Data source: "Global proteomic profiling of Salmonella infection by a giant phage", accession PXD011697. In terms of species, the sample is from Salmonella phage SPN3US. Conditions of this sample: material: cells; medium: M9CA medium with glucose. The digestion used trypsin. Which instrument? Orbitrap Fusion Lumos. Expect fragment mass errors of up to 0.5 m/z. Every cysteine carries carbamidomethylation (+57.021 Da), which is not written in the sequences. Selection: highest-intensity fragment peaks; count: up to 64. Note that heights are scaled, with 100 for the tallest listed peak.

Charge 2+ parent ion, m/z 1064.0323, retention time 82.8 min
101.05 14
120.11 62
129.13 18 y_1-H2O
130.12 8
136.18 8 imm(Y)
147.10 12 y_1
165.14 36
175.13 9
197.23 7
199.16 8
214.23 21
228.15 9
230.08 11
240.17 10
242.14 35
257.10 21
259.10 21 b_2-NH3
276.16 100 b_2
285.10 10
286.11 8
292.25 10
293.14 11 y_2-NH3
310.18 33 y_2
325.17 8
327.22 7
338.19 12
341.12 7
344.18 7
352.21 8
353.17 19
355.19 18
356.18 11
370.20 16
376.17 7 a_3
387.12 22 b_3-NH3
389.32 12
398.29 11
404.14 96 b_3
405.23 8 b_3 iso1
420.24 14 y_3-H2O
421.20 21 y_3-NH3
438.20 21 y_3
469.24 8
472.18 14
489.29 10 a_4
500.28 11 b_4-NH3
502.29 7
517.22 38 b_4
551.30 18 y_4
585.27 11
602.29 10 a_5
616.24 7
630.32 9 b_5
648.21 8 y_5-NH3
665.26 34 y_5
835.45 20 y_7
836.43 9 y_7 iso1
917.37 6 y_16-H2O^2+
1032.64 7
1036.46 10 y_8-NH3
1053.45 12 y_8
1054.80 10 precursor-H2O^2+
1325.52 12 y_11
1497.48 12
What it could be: {"FQQLLGDGSQW[Dioxidation]GLNLQYK": "90%"}
Mods: dioxidation on W11
Intensity explained: 56%
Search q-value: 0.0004